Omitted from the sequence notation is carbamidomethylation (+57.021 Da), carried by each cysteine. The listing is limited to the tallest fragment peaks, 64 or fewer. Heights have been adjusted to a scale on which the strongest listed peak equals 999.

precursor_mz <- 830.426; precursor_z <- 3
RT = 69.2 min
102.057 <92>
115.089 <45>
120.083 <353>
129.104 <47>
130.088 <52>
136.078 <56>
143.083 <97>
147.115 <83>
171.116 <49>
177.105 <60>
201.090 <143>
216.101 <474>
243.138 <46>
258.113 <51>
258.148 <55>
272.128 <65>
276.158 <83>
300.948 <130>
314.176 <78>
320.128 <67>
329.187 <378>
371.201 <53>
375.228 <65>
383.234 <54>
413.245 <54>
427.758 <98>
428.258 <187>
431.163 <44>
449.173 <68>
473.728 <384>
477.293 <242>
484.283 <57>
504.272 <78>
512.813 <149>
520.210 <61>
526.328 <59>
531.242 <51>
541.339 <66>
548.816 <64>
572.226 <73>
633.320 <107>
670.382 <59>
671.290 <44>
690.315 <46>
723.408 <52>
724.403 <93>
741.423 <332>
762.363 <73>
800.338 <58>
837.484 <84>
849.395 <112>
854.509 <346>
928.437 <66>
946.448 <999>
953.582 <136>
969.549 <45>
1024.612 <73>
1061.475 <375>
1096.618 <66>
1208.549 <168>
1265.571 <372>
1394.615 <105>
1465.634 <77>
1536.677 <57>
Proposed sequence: TNLVLEAIVAAEGFDPSEEEVEK
Confidence: 0.99
Other possibilities: none found
Modifications: none
Calculated mass: 2488.2221 Da
Matched intensity: 82%
Cleavages seen: 21 of 22
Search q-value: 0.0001
Taxon: Carnobacterium maltaromaticum
Measured neutral mass: 2488.256 Da
Ions assigned: 147.115 -> y1+, 276.158 -> y2+, 375.228 -> y3+, 504.272 -> y4+, 633.320 -> y5+, 762.363 -> y6+, 849.395 -> y7+, 946.448 -> y8+, 473.728 -> y8++, 1061.475 -> y9+, 531.242 -> y9++, 1208.549 -> y10+, 1265.571 -> y11+, 1394.615 -> y12+, 1536.677 -> y14+, 216.101 -> b2+, 329.187 -> b3+, 428.258 -> b4+, 541.339 -> b5+, 670.382 -> b6+, 741.423 -> b7+, 854.509 -> b8+, 953.582 -> b9+, 1024.612 -> b10+, 129.104 -> y1-H2O+, 130.088 -> y1-NH3+, 258.148 -> y2-H2O+, 928.437 -> y8-H2O+, 723.408 -> b7-H2O+, 724.403 -> b7-NH3+, 837.484 -> b8-NH3+, 115.089 -> int(AA-CO), 143.083 -> int(AA), 171.116 -> int(VA), 201.090 -> int(EA), 243.138 -> int(LE), 258.113 -> int(AEG), 272.128 -> int(AAE), 314.176 -> int(LEA), 320.128 -> int(GFD), 413.245 -> int(VLEA), 449.173 -> int(EGFD), 572.226 -> int(PSEEE), 102.057 -> Imm-E, 120.083 -> Imm-F

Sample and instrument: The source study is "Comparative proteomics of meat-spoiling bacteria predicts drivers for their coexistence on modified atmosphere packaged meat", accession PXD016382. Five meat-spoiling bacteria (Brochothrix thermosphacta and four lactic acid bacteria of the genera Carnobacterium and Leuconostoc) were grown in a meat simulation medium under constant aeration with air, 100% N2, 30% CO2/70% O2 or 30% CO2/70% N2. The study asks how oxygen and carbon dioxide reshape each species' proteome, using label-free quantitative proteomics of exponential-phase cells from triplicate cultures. Protein digestion was performed with trypsin. Fragment spectra were generated by HCD and measured on Q Exactive HF-X.